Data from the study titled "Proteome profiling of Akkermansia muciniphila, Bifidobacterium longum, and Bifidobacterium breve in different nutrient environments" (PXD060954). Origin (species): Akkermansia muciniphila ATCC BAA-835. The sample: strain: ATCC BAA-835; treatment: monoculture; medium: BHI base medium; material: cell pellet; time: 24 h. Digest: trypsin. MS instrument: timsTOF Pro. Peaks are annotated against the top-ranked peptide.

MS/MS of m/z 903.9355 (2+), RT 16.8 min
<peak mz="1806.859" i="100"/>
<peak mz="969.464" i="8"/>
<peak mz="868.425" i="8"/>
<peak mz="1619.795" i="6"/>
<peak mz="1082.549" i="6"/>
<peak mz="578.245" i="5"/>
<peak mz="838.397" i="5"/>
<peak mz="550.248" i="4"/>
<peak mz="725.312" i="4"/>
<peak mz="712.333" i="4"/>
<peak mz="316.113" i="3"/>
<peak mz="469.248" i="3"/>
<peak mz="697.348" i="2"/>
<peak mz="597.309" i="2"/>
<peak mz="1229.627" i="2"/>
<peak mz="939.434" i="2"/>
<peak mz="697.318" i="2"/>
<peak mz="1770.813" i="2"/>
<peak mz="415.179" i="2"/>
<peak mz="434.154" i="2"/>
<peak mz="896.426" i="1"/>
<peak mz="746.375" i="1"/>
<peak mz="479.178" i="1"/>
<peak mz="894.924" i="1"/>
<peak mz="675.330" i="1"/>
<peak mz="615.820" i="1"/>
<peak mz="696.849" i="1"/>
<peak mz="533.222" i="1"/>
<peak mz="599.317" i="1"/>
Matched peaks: y4 at 469.248; y5 at 597.309; y6 at 712.333; y8 at 868.425; y9 at 969.464; y10 at 1082.549; y11 at 1229.627; y12^2 at 696.849; y13^2 at 746.375; b3 at 316.113; b4 at 415.179; b5 at 578.245; b6 at 725.312; b7 at 838.397; b8 at 939.434; a5 at 550.248; a6 at 697.318; precursor-18^2 at 894.924; precursor at 1806.859
Peptide: GEEVYFLTGVDQHGQK [99%]
Modified residues: none
Elemental formula: C80H119N21O27
Mass error: -1.1 ppm
Bond coverage: 9 of 15
Source protein: Methionine--tRNA ligase (Amuc_2103, B2UPN4)
Location: 52-67
Observed mass: 1805.856 Da
Residues whose order the peaks leave open: G1-E3, G9-V10, H13-K16